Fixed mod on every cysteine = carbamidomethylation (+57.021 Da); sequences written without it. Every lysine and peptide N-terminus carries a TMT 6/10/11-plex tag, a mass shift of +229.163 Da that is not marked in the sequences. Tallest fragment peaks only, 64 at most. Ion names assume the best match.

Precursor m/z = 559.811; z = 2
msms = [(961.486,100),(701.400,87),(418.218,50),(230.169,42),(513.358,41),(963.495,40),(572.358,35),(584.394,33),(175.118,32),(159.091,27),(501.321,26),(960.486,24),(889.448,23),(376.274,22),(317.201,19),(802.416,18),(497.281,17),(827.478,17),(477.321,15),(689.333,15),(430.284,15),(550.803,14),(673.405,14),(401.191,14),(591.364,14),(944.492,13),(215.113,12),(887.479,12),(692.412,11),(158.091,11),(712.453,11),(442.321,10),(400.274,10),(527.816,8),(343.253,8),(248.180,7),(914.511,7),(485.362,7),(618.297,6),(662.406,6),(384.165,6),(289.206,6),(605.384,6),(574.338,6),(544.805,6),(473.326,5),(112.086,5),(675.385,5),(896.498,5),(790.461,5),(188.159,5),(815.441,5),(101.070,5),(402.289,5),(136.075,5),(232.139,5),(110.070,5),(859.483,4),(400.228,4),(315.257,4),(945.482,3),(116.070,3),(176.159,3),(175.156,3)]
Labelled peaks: y_1 = 175.118, y_2 = 232.139, y_3 = 418.218, y_5 = 618.297, y_6 = 689.333, y_7 = 802.416, b_1 = 317.201, b_2 = 430.284, b_3 = 501.321, b_4 = 572.358, b_5 = 701.400, b_6 = 887.479, b_7 = 944.492, y_1-17 = 158.091, y_2-17 = 215.113, y_3-17 = 401.191, a_1 = 289.206, a_2 = 402.289, a_3 = 473.326, a_5 = 673.405, a_6 = 859.483, prec-18^2 = 550.803, immonium R-17 = 112.086, immonium W = 159.091, tag ion = 230.169
Sequences that fit:
1. SLAAEWGR (confidence 99%)
Modified residues: only the fixed ones
Calculated monoisotopic mass: 1117.6083 Da
Intensity explained: 49%
Bonds covered: 7 of 7
Source protein: 2,4-dienoyl-CoA reductase 1 (NADK, A0ABI7YMC4)
Measured neutral mass: 1117.607 Da
Order not shown by the fragments: none

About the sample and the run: Sample from Felis catus. The sample: material: kidney cortex. Digest: trypsin. Measurements were performed with Orbitrap Fusion Lumos as the instrument.